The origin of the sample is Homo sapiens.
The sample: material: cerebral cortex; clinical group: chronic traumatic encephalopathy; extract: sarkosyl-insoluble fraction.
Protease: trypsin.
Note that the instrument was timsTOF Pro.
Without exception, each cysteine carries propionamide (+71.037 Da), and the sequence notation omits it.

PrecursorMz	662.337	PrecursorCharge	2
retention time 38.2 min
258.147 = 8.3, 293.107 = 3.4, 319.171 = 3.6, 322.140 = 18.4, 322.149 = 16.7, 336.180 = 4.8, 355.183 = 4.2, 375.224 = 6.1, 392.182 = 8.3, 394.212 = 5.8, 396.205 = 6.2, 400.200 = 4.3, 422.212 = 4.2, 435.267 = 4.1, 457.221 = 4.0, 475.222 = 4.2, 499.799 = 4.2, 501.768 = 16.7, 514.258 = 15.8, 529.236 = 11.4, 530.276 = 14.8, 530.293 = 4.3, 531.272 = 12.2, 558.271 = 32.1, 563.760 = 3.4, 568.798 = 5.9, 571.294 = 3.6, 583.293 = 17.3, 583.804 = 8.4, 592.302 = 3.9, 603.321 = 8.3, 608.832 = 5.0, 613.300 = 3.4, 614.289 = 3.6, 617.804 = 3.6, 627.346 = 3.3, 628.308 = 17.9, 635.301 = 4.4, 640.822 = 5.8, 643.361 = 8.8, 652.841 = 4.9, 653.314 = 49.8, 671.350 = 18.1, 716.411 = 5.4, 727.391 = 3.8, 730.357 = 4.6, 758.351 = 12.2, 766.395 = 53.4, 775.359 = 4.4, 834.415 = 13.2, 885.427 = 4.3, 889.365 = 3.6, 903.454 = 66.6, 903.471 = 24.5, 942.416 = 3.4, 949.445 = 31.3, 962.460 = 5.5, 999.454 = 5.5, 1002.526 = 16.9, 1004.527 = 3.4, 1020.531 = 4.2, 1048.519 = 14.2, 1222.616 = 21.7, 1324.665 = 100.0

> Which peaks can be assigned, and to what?
y(3) +VEK 375.22, y(5) +YD 653.31, y(6) +I 766.40, y(7) +H 903.45, y(8) +V 1002.53, y(8) 2+ 501.77, y(9) 2+ +Y 583.29, y(10) +G 1222.62, b(3) +TGY 322.14, b(5) +VH 558.27, b(6) +I 671.35, b(6) 2+ 336.18, b(7) +Y 834.42, b(8) +D 949.45, b(8) 2+ 475.22, b(9) +V 1048.52, y(2)-H2O 258.15, y(5)-H2O 635.30, a(5) 530.28, a(6) 643.36, IYD internal 392.18, YVH internal 400.20, GYVH internal 457.22

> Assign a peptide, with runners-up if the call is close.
{"TGYVHIYDVEK": "confident, 99%"}

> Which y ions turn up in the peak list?
y3, y5, y6, y7, y8, y9 and y10.

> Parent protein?
Kelch-like protein 22 (KLHL22, Q53GT1), residues 560 to 570.

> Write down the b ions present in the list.
b3, b5, b6, b7, b8 and b9.